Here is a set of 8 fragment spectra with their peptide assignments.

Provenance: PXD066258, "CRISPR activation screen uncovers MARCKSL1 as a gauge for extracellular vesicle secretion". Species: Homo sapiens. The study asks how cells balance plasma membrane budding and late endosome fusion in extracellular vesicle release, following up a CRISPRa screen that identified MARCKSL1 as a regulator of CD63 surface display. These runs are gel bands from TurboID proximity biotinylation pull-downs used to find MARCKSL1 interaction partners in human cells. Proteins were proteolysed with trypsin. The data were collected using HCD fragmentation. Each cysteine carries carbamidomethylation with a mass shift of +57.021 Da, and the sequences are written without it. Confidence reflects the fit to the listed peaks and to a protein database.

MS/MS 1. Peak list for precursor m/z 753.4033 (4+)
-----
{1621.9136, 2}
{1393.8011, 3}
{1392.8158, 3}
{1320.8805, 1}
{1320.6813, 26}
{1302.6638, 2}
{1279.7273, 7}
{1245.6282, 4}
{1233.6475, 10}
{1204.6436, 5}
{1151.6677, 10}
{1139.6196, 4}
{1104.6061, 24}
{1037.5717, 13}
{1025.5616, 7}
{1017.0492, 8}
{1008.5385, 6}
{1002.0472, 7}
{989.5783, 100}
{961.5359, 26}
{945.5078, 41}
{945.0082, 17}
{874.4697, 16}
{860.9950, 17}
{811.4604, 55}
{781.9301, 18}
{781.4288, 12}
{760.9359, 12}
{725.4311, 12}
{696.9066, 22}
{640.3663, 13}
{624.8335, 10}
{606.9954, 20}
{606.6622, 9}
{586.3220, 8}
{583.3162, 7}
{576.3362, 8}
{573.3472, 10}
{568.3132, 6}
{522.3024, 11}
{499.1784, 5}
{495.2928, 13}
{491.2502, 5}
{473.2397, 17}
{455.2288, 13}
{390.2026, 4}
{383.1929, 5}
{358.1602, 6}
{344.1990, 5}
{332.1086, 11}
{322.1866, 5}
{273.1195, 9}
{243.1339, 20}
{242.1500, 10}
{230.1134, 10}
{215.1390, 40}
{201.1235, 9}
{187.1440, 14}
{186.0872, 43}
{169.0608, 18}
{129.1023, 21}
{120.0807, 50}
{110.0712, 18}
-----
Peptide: ELFTIEDLQNSVTQLQLQSLHAAQRK
Est. probability: 99%
What each peak is:
- 110.07: Imm-H
- 120.08: Imm-F
- 129.10: y1-H2O
- 201.12: int. VT
- 215.14: a2
- 230.11: int. TQ
- 242.15: int. LQ
- 243.13: b2
- 322.19: int. LHA
- 358.16: int. IED
- 390.20: b3
- 473.24: b4-H2O
- 491.25: b4
- 573.35: y5
- 576.34: y10^2
- 586.32: b5-H2O
- 640.37: y11^2
- 696.91: y12^2
- 760.94: y13^2
- 811.46: y14^2
- 861.00: y15^2
- 874.47: y23^3
- 961.54: y17^2
- 1017.05: y18-NH3^2
- 1025.56: y18^2
- 1139.62: y20^2
- 1151.67: y10
- 1279.73: y11
- 1392.82: y12
- 1621.91: y14

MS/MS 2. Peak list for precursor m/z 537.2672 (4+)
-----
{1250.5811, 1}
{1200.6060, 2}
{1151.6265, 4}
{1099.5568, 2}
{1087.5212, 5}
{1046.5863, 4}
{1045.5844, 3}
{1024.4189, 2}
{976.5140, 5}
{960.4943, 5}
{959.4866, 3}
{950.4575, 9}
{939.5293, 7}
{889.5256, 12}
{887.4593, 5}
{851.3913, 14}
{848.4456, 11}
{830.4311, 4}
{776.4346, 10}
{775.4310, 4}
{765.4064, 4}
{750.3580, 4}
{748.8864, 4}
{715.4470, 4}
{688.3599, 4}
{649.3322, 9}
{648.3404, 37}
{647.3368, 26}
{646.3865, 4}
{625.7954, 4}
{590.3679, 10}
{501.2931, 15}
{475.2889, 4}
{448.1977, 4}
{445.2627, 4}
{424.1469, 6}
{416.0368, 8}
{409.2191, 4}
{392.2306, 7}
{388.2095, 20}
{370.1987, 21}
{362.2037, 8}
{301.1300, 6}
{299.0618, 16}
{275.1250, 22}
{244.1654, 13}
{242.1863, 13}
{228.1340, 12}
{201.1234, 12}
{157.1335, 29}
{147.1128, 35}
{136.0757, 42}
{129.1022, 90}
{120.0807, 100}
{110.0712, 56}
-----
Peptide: HHLLFTFYHVSCEINTK
Est. probability: 99%
What each peak is:
- 110.07: Imm-H
- 120.08: Imm-F
- 129.10: y1-H2O
- 136.08: Imm-Y
- 147.11: y1
- 228.13: int. IN
- 275.13: b2
- 301.13: int. YH
- 362.20: y3
- 370.20: b3-H2O
- 388.21: b3
- 448.20: int. FYH
- 475.29: y4
- 501.29: b4
- 625.80: y10^2
- 648.34: b10^2
- 851.39: y7
- 950.46: y8
- 1087.52: y9
- 1250.58: y10

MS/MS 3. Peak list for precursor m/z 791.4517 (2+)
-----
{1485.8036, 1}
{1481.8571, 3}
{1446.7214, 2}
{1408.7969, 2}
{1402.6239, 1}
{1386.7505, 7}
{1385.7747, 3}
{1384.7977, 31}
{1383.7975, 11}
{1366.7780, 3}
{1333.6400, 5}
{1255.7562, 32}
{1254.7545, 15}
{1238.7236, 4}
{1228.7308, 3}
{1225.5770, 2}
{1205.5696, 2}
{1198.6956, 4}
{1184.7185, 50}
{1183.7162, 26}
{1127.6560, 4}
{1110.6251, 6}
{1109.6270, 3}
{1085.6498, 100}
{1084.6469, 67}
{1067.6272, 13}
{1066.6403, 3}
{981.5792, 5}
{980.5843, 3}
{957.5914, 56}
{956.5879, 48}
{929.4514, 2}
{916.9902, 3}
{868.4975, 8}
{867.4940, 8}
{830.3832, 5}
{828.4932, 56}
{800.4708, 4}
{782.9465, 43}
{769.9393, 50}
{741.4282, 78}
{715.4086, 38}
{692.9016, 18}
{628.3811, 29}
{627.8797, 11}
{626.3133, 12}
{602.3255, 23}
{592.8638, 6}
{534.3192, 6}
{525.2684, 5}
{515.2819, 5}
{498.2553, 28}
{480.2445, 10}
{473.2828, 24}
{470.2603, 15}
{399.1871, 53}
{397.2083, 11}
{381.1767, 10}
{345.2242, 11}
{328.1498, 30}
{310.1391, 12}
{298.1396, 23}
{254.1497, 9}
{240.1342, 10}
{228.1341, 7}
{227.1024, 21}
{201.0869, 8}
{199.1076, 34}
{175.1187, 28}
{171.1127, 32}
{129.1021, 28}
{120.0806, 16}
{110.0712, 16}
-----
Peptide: TPEAVQKLLEQGLR
Est. probability: 99%
What each peak is:
- 171.11: a2
- 175.12: y1
- 199.11: b2
- 201.09: int. EA
- 227.10: int. PE
- 228.13: int. VQ
- 298.14: int. PEA
- 310.14: b3-H2O
- 328.15: b3
- 345.22: y3
- 381.18: b4-H2O
- 397.21: int. PEAV
- 399.19: b4
- 470.26: a5
- 473.28: y4
- 480.24: b5-H2O
- 498.26: b5
- 525.27: int. PEAVQ
- 534.32: y9-NH3^2
- 602.33: y5
- 626.31: b6
- 627.88: y11^2
- 715.41: y6
- 828.49: y7
- 867.49: b8
- 868.50: b8 M+1
- 956.59: y8
- 957.59: y8 M+1
- 980.58: b9
- 1066.64: y9-H2O
- 1067.63: y9-NH3
- 1084.65: y9
- 1109.63: b10
- 1183.72: y10
- 1254.75: y11
- 1366.78: y12-NH3
- 1383.80: y12

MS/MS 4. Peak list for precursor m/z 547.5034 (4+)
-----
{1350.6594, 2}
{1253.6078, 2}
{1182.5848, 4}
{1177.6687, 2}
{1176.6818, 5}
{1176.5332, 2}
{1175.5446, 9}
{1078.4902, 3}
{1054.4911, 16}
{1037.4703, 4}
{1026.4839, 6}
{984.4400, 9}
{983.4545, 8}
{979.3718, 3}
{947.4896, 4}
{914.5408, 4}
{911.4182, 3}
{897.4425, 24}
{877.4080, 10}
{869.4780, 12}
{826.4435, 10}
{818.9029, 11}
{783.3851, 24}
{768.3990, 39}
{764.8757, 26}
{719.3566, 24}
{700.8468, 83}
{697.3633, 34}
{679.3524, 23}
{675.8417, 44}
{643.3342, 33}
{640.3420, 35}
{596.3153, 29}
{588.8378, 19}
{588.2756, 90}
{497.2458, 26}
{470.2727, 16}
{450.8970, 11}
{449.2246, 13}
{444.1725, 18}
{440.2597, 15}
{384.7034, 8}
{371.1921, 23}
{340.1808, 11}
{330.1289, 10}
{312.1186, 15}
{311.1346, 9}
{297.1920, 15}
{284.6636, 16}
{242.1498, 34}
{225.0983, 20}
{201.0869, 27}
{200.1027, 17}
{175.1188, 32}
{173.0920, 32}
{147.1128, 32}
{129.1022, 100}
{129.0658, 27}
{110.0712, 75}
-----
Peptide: LQEPTPSSGDPGEHDPASTHK
Est. probability: 90%
What each peak is:
- 110.07: Imm-H
- 129.10: y1-H2O
- 147.11: y1
- 242.15: b2
- 371.19: b3
- 444.17: int. PSSGD
- 588.28: y11^2
- 640.34: y6
- 1078.49: y10
- 1175.54: y11

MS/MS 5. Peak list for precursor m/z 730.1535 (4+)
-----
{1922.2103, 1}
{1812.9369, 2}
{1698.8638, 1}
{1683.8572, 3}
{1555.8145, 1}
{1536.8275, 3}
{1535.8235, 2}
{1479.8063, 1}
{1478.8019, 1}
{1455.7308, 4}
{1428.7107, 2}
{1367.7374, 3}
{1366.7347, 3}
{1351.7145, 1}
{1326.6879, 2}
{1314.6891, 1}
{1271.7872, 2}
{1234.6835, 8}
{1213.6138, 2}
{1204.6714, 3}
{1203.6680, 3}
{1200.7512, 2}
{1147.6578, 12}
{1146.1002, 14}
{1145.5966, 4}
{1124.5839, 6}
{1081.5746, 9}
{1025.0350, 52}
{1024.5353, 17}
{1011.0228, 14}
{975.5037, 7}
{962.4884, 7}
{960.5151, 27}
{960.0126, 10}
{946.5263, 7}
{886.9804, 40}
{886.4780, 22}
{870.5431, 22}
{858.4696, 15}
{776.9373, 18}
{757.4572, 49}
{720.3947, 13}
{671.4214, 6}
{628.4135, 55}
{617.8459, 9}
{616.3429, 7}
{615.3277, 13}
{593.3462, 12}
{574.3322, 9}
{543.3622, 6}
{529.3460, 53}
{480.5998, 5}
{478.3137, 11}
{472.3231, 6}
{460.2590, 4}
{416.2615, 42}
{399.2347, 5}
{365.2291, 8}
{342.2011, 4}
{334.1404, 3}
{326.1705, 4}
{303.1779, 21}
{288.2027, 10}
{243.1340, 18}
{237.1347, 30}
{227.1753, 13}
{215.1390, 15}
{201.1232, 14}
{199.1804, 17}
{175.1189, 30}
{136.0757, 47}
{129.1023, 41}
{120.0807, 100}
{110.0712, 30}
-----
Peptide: VHKIDPDIIVGHNIYGFELEVLLQR
Est. probability: 99%
What each peak is:
- 110.07: Imm-H
- 120.08: Imm-F
- 136.08: Imm-Y
- 175.12: y1
- 199.18: int. II-CO
- 215.14: int. EL-CO
- 227.18: int. II
- 237.13: b2
- 243.13: int. EL
- 303.18: y2
- 326.17: int. IDP
- 334.14: int. GFE
- 342.20: int. DII
- 365.23: b3
- 399.23: y3-NH3
- 416.26: y3
- 478.31: b4
- 529.35: y4
- 593.35: b5
- 628.41: y5
- 757.46: y6
- 870.54: y7
- 886.48: b16^2
- 886.98: b16^2 M+1
- 960.01: b17^2
- 1024.54: b18^2
- 1145.60: b20^2
- 1203.67: y10
- 1204.67: y10 M+1
- 1366.73: y11
- 1367.74: y11 M+1

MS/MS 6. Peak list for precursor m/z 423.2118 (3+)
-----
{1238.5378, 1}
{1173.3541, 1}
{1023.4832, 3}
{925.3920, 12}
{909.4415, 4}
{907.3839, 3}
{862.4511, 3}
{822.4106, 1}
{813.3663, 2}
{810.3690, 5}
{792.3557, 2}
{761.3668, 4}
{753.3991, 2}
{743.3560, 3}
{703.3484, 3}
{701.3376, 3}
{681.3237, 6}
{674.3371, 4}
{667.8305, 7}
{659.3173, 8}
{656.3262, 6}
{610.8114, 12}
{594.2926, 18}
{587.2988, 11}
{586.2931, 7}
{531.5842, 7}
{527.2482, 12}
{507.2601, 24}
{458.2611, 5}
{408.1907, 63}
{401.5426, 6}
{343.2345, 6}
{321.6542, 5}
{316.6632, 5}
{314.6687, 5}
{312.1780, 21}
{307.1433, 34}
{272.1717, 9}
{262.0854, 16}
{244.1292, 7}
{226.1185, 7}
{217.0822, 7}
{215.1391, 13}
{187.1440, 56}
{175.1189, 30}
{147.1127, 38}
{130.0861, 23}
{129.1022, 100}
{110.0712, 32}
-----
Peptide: TLKDESSVTCK
Est. probability: 99%
What each peak is:
- 129.10: y1-H2O
- 130.09: y1-NH3
- 147.11: y1
- 187.14: a2
- 215.14: b2
- 217.08: int. ES
- 244.13: int. KD
- 262.09: int. TC
- 307.14: y2
- 343.23: b3
- 408.19: y3
- 458.26: b4
- 507.26: y4
- 527.25: y9^2
- 587.30: b5
- 594.29: y5
- 656.33: b6-H2O
- 674.34: b6
- 681.32: y6
- 743.36: b7-H2O
- 761.37: b7
- 792.36: y7-H2O
- 810.37: y7
- 907.38: y8-H2O
- 925.39: y8

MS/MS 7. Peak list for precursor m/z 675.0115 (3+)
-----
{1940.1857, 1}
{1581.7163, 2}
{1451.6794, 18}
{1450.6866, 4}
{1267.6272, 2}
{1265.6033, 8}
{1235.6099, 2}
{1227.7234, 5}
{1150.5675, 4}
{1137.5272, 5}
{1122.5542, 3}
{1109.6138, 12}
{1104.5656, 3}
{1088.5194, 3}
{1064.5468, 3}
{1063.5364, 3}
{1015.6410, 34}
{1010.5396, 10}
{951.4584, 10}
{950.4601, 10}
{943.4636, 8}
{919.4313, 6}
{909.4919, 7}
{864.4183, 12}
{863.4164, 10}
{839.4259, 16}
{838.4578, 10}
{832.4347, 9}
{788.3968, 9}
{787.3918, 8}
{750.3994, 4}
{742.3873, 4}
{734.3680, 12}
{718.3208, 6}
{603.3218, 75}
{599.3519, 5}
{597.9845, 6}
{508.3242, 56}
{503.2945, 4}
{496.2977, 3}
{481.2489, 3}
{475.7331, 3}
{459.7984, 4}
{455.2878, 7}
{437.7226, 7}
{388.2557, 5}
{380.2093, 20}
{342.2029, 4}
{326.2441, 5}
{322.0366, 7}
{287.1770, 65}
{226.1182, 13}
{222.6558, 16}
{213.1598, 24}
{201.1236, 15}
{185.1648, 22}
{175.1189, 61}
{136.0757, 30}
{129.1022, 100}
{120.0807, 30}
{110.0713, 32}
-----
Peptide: TDIARTEYLSNADERLR
Est. probability: 99%
What each peak is:
- 136.08: Imm-Y
- 175.12: y1
- 222.66: y3^2
- 287.18: y4^2
- 380.21: y6^2
- 475.73: b8^2
- 742.39: y6-NH3
- 787.39: b7
- 943.46: y8-NH3
- 950.46: b8
- 951.46: b8 M+1
- 1063.54: b9
- 1064.55: b9 M+1
- 1150.57: b10
- 1450.69: b13

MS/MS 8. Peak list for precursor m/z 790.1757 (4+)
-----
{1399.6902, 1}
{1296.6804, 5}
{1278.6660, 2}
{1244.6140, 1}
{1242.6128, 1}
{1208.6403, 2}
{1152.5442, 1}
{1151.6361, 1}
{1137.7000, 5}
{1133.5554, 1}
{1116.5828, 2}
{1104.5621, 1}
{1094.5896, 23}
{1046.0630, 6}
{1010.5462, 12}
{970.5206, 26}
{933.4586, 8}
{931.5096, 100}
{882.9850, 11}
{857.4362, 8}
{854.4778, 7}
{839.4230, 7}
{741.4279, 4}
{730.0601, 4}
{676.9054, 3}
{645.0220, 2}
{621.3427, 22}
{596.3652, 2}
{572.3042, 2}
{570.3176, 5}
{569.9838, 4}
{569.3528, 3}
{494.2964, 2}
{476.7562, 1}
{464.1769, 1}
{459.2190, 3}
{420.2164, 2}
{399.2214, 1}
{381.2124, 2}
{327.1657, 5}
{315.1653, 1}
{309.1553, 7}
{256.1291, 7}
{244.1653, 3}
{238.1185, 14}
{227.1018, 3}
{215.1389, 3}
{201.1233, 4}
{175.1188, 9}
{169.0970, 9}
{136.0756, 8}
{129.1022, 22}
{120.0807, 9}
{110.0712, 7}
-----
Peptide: GSEGKPSLTLPASAPGPEEALTTVTVAPAPRR
Est. probability: 90%
What each peak is:
- 169.10: int. PA
- 175.12: y1
- 201.12: int. SL
- 215.14: int. LT
- 227.10: int. PE
- 238.12: int. PAS-H2O
- 256.13: int. PAS
- 315.17: int. EGK
- 327.17: int. PASA
- 399.22: int. PSLT
- 420.22: b9-H2O^2
- 459.22: b5
- 476.76: b10-H2O^2
- 569.98: y16^3
- 570.32: y16^3 M+1
- 596.37: y5
- 621.34: y18^3
- 645.02: y19^3
- 676.91: y13^2
- 730.06: y22^3
- 741.43: y14^2
- 839.42: b9-H2O
- 854.48: y16^2
- 857.44: b9
- 882.99: y17^2
- 931.51: y18^2
- 970.52: b10
- 1010.55: y20^2
- 1046.06: y21^2
- 1094.59: y22^2
- 1278.67: b14-H2O
- 1296.68: b14